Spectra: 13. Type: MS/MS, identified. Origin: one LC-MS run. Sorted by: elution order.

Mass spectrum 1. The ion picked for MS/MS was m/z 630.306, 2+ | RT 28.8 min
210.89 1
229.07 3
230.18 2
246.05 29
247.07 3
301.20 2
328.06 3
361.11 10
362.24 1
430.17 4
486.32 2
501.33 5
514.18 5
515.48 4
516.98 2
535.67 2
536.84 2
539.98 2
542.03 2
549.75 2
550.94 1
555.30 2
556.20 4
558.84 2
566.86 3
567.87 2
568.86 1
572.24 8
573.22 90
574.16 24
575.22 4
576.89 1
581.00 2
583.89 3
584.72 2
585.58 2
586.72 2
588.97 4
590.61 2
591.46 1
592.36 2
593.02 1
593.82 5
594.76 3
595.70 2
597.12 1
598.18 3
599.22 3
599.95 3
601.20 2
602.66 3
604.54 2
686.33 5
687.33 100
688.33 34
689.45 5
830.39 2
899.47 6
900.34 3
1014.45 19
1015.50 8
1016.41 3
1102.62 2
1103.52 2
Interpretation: [TMT6plex]-AEAADPDDAR (very high)
Calculated mass: 1258.5992 Da
Peak identities:
y2-NH3: 229.07
y2: 246.05
b1: 301.20
y3: 361.11
y3 M+1: 362.24
b2: 430.17
b3: 501.33
y5-NH3: 556.20
b4: 572.24
y5: 573.22
y5 M+1: 574.16
b5: 687.33
y8: 830.39
b7: 899.47
b7 M+1: 900.34
b8: 1014.45
b8 M+1: 1015.50

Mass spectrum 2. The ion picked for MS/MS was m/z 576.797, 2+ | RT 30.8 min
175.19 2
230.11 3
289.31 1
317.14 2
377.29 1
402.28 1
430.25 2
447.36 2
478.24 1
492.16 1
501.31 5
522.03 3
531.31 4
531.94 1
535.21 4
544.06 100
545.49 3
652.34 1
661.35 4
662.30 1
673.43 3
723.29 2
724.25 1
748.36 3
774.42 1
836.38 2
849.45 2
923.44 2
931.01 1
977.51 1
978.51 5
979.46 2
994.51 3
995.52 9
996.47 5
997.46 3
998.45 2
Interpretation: [TMT6plex]-SIAC[Carbamidomethyl]STER (high)
Calculated mass: 1151.5808 Da
Peak identities:
b1: 317.14
a2: 402.28
b2: 430.25
b3: 501.31
b4: 661.35
b4 M+1: 662.30
y6: 723.29
y6 M+1: 724.25
b5: 748.36
y7: 836.38
b6: 849.45
b7: 978.51
b7 M+1: 979.46

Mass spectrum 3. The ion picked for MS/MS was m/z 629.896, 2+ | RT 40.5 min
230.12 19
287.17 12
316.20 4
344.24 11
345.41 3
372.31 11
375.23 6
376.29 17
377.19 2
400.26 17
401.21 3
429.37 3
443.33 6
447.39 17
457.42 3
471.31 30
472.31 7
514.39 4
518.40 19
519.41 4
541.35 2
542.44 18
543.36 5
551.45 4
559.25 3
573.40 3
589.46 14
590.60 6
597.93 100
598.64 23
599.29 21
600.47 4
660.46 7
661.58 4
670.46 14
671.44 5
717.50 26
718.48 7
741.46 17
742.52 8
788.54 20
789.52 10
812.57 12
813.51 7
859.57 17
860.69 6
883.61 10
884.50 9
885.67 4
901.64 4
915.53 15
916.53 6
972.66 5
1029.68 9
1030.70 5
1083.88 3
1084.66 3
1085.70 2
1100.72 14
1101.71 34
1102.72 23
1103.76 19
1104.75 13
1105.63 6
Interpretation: [TMT6plex]-GLAAGAAAAK[TMT6plex] (very high)
Calculated mass: 1257.7811 Da
Peak identities:
b1: 287.17
a2: 372.31
y1: 376.29
y1 M+1: 377.19
b2: 400.26
b2 M+1: 401.21
y2-H2O: 429.37
a3: 443.33
y2: 447.39
b3: 471.31
b3 M+1: 472.31
a4: 514.39
y3: 518.40
y3 M+1: 519.41
b4: 542.44
b4 M+1: 543.36
y4: 589.46
y4 M+1: 590.60
b5: 599.29
b5 M+1: 600.47
y5: 660.46
y5 M+1: 661.58
b6: 670.46
b6 M+1: 671.44
y6: 717.50
y6 M+1: 718.48
b7: 741.46
b7 M+1: 742.52
y7: 788.54
y7 M+1: 789.52
b8: 812.57
b8 M+1: 813.51
y8: 859.57
y8 M+1: 860.69
b9: 883.61
y9: 972.66

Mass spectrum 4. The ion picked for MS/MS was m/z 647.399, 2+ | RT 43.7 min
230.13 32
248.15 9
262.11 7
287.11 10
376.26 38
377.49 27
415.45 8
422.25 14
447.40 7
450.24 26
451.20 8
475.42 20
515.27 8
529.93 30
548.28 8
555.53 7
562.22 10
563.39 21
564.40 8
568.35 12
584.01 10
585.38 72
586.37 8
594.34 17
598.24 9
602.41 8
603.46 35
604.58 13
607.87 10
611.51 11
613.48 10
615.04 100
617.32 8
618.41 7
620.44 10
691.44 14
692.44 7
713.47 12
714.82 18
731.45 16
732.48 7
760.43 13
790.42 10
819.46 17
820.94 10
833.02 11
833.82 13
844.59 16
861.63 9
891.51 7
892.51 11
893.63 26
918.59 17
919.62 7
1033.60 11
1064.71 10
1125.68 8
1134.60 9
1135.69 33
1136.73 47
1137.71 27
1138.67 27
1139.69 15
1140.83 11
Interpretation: [TMT6plex]-GYIQQVK[TMT6plex] (very high)
Calculated mass: 1292.7858 Da
Peak identities:
b1: 287.11
y1: 376.26
a2: 422.25
b2: 450.24
b2 M+1: 451.20
y2: 475.42
b3: 563.39
b3 M+1: 564.40
y3-H2O: 585.38
y3: 603.46
y3 M+1: 604.58
b4: 691.44
b4 M+1: 692.44
y4: 731.45
y4 M+1: 732.48
b5: 819.46
y5: 844.59
b6: 918.59
b6 M+1: 919.62

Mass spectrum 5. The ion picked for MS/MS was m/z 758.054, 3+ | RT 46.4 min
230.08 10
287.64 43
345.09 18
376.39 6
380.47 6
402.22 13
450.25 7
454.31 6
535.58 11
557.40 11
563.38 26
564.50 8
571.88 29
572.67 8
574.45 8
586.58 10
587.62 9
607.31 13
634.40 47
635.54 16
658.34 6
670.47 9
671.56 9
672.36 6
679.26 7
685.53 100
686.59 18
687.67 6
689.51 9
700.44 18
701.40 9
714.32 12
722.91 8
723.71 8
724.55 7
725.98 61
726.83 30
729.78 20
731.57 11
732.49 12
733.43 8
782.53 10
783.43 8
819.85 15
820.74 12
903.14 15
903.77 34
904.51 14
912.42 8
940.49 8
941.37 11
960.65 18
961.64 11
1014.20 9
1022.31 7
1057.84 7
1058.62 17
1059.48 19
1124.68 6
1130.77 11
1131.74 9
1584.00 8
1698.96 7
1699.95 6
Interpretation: [TMT6plex]-YGLAPGDGVAPAAVDDGDRAR (very high)
Calculated mass: 2271.1447 Da
Peak identities:
y5^2+: 287.64
y3: 402.22
b2: 450.25
b3: 563.38
b3 M+1: 564.50
y11^2+: 571.88
y5: 574.45
y12^2+: 607.31
b4: 634.40
b4 M+1: 635.54
y14^2+ or b13^2+: 685.53
y6: 689.51
b14-H2O^2+: 725.98
b5: 731.57
y17^2+: 819.85
y8 or b7: 903.77
y19^2+: 912.42
y20^2+: 940.49
b8: 960.65
b8 M+1: 961.64
b19^2+: 1014.20
b9: 1059.48
y11-H2O: 1124.68
b10: 1130.77
b10 M+1: 1131.74
b15: 1584.00
b16: 1698.96
b16 M+1: 1699.95

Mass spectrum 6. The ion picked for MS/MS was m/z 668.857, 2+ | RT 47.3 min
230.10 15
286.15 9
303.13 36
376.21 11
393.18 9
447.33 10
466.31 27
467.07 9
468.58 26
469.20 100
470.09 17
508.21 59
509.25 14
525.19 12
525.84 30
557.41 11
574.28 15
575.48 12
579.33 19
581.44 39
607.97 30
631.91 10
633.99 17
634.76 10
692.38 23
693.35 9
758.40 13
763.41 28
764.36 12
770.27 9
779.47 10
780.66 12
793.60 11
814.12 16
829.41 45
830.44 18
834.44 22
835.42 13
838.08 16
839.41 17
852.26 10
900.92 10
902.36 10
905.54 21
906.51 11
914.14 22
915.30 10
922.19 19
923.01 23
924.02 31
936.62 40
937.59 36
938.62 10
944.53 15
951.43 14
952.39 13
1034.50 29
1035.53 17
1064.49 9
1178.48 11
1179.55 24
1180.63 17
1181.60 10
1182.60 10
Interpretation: [TMT6plex]-YDALAAAEQR (very high)
Calculated mass: 1335.6986 Da
Peak identities:
y2-NH3: 286.15
y2: 303.13
b1: 393.18
b2: 508.21
b2 M+1: 509.25
y5: 574.28
b3: 579.33
b4: 692.38
b4 M+1: 693.35
y7: 758.40
b5: 763.41
b5 M+1: 764.36
y8: 829.41
y8 M+1: 830.44
b6: 834.44
b6 M+1: 835.42
b7: 905.54
b7 M+1: 906.51
y9: 944.53
b8: 1034.50
b8 M+1: 1035.53

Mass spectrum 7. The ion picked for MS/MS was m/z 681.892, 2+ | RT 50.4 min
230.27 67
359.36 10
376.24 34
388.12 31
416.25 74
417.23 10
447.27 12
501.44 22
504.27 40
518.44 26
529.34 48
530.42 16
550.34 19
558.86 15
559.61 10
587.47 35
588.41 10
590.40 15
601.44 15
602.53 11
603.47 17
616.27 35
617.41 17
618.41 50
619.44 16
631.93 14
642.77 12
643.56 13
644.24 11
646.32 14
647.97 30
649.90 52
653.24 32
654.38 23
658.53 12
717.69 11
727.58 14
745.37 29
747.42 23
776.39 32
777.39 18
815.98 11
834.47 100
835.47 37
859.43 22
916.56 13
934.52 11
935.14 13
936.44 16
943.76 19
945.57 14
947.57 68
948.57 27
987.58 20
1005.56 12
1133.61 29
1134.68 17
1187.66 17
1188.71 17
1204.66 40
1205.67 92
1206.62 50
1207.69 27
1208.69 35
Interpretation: [TMT6plex]-WLSENGAK[TMT6plex] (very high)
Calculated mass: 1361.7709 Da
Peak identities:
y1: 376.24
a1: 388.12
b1: 416.25
b1 M+1: 417.23
y2: 447.27
a2: 501.44
y3: 504.27
b2: 529.34
b2 M+1: 530.42
b3: 616.27
b3 M+1: 617.41
y4: 618.41
y4 M+1: 619.44
b4: 745.37
y5: 747.42
y6: 834.47
y6 M+1: 835.47
b5: 859.43
b6: 916.56
y7: 947.57
y7 M+1: 948.57
b7: 987.58

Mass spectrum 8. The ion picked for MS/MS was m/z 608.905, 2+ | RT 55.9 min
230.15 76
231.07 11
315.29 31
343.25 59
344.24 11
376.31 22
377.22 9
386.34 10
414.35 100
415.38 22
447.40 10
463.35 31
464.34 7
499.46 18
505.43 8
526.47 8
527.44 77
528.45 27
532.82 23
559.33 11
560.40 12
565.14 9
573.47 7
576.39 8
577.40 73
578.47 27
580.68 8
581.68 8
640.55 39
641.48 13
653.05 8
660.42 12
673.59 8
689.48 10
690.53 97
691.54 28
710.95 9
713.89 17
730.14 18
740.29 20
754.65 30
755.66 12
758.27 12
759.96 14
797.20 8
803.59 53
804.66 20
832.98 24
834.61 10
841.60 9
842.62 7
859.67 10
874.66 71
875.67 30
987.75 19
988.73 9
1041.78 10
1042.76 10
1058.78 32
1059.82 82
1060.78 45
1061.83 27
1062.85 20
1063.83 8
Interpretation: [TMT6plex]-LAILNSK[TMT6plex] (very high)
Calculated mass: 1215.7957 Da
Peak identities:
a1: 315.29
b1: 343.25
y1: 376.31
a2: 386.34
b2: 414.35
b2 M+1: 415.38
y2: 463.35
y2 M+1: 464.34
a3: 499.46
b3: 527.44
b3 M+1: 528.45
y3-NH3: 560.40
y3: 577.40
y3 M+1: 578.47
b4: 640.55
b4 M+1: 641.48
y4: 690.53
y4 M+1: 691.54
b5: 754.65
b5 M+1: 755.66
y5: 803.59
y5 M+1: 804.66
b6: 841.60
y6: 874.66
y6 M+1: 875.67

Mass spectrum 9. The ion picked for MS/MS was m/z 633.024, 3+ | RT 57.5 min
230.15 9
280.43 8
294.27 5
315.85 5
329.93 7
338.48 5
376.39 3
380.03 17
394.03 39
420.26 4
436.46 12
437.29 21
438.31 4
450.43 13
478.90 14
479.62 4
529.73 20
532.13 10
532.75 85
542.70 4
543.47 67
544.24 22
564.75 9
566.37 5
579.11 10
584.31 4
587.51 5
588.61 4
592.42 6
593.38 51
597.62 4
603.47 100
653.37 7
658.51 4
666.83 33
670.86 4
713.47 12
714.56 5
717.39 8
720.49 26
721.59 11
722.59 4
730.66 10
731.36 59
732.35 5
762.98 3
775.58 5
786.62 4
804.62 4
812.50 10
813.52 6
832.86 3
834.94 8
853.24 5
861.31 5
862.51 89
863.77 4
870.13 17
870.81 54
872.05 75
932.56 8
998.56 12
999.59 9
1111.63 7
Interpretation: [TMT6plex]-K[TMT6plex]AQLGEVFEFDR (very high)
Calculated mass: 1896.0511 Da
Peak identities:
b1^2+: 294.27
b2^2+: 329.93
b3^2+: 394.03
y3-NH3: 420.26
y3: 437.29
y3 M+1: 438.31
b4^2+: 450.43
b5^2+: 478.90
b6^2+: 543.47
y4: 566.37
b1: 587.51
b2: 658.51
b8^2+: 666.83
y5: 713.47
y5 M+1: 714.56
b9^2+: 731.36
b3: 786.62
b10^2+: 804.62
y6: 812.50
y6 M+1: 813.52
y8: 998.56
y8 M+1: 999.59
y9: 1111.63

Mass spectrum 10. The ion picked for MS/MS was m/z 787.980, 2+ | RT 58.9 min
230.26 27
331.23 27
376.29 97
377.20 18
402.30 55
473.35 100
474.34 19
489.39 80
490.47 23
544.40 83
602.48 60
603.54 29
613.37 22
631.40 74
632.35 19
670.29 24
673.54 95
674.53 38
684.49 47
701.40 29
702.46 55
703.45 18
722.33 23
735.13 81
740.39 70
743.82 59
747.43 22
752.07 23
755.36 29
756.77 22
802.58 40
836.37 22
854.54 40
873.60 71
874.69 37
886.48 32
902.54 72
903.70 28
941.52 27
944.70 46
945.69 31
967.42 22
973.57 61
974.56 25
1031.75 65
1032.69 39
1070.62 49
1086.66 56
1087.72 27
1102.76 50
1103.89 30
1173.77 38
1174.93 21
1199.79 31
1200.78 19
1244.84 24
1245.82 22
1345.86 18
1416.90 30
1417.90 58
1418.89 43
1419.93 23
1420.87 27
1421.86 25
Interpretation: [TMT6plex]-TAAASAAEALLK[TMT6plex] (very high)
Calculated mass: 1573.9445 Da
Peak identities:
b1: 331.23
y1: 376.29
y1 M+1: 377.20
b2: 402.30
b3: 473.35
b3 M+1: 474.34
y2: 489.39
y2 M+1: 490.47
b4: 544.40
y3: 602.48
y3 M+1: 603.54
b5-H2O: 613.37
b5: 631.40
b5 M+1: 632.35
y4: 673.54
y4 M+1: 674.53
b6-H2O: 684.49
b6: 702.46
b6 M+1: 703.45
y5: 802.58
y6: 873.60
y6 M+1: 874.69
b8: 902.54
b8 M+1: 903.70
y7: 944.70
y7 M+1: 945.69
b9: 973.57
b9 M+1: 974.56
y8: 1031.75
y8 M+1: 1032.69
b10: 1086.66
b10 M+1: 1087.72
y9: 1102.76
y9 M+1: 1103.89
y10: 1173.77
y10 M+1: 1174.93
b11: 1199.79
b11 M+1: 1200.78
y11: 1244.84
y11 M+1: 1245.82

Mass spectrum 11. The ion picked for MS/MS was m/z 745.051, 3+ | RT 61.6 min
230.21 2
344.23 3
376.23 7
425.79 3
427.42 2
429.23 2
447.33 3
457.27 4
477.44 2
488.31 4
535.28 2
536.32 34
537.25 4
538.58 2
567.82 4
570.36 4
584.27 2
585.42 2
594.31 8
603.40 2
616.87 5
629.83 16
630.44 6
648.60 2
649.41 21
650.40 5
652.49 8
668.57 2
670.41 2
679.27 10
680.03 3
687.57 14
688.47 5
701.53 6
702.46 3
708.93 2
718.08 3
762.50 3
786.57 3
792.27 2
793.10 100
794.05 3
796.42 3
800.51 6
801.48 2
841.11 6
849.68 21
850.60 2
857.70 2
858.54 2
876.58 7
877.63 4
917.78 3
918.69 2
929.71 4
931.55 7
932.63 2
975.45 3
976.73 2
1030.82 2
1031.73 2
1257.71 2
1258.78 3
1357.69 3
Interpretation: [TMT6plex]-QFYQDM[Oxidation]EAVNLLC[Carbamidomethyl]K[TMT6plex] (very high)
Calculated mass: 2232.1325 Da
Peak identities:
y1: 376.23
y2: 536.32
y2 M+1: 537.25
b7-H2O^2+: 585.42
b7^2+: 594.31
b8^2+: 629.83
y3: 649.41
b3: 668.57
b9^2+: 679.27
y4: 762.50
b11^2+: 793.10
b4: 796.42
b12^2+: 849.68
y5: 876.58
y5 M+1: 877.63
y6: 975.45
b9: 1357.69

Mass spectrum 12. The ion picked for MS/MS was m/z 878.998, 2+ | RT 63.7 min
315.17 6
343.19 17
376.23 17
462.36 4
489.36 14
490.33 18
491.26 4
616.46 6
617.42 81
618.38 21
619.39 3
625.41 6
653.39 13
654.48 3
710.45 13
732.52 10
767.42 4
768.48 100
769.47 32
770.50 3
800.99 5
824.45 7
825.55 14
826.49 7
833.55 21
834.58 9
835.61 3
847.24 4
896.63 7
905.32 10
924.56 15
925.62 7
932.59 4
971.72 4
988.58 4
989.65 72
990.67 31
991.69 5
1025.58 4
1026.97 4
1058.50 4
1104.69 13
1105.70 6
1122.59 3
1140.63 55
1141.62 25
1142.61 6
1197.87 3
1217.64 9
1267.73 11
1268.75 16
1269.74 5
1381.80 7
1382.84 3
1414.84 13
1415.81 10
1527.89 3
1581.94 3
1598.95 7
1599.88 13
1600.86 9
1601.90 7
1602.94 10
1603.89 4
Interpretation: [TMT6plex]-LFYDGVTDGALK[TMT6plex] (very high)
Calculated mass: 1755.9813 Da
Peak identities:
a1: 315.17
b1: 343.19
y1: 376.23
a2: 462.36
y2: 489.36
b2: 490.33
b2 M+1: 491.26
y4: 617.42
y4 M+1: 618.38
a3: 625.41
b3: 653.39
b3 M+1: 654.48
y5: 732.52
b4: 768.48
b4 M+1: 769.47
b5: 825.55
b5 M+1: 826.49
y6: 833.55
y6 M+1: 834.58
a6: 896.63
b6: 924.56
b6 M+1: 925.62
y7: 932.59
y8-H2O: 971.72
y8: 989.65
y8 M+1: 990.67
b7: 1025.58
y9: 1104.69
y9 M+1: 1105.70
b8-H2O: 1122.59
b8: 1140.63
b8 M+1: 1141.62
y10: 1267.73
b10: 1268.75
b10 M+1: 1269.74
b11: 1381.80
b11 M+1: 1382.84
y11: 1414.84
y11 M+1: 1415.81

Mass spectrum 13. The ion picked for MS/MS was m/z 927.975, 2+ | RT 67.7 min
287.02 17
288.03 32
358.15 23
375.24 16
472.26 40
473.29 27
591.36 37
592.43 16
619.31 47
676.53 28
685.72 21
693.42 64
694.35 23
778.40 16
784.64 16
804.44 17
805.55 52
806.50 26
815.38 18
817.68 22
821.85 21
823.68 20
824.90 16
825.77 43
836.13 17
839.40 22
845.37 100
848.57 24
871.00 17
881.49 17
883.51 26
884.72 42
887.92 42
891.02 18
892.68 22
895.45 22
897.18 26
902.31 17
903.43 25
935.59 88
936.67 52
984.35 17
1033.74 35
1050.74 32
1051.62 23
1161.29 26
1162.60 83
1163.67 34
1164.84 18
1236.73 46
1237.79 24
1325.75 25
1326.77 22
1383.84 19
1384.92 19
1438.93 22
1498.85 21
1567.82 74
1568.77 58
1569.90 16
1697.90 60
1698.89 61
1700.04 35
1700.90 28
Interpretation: [TMT6plex]-GANFGEDLEYLEIR (very high)
Calculated mass: 1853.9362 Da
Peak identities:
b1: 287.02
y2: 288.03
b2: 358.15
b3: 472.26
a4: 591.36
b4: 619.31
b5 or y5-NH3: 676.53
y5: 693.42
y5 M+1: 694.35
y6-H2O: 804.44
b6: 805.55
b6 M+1: 806.50
b7-NH3: 903.43
y7: 935.59
y7 M+1: 936.67
b8: 1033.74
y8: 1050.74
y8 M+1: 1051.62
b9: 1162.60
b9 M+1: 1163.67
y10: 1236.73
y10 M+1: 1237.79
b10: 1325.75
b10 M+1: 1326.77
y11: 1383.84
y11 M+1: 1384.92
b11: 1438.93
b12: 1567.82

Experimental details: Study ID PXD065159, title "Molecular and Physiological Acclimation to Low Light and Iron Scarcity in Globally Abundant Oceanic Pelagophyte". The sample is from Pelagomonas calceolata. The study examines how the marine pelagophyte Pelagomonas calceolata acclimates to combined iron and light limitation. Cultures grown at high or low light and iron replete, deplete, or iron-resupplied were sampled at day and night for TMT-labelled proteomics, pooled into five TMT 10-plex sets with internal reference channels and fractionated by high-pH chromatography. Enzyme used for proteolysis: trypsin. Instrument: LTQ Orbitrap Velos (fragmentation by CID). Fragment m/z values are accurate only to about 0.5.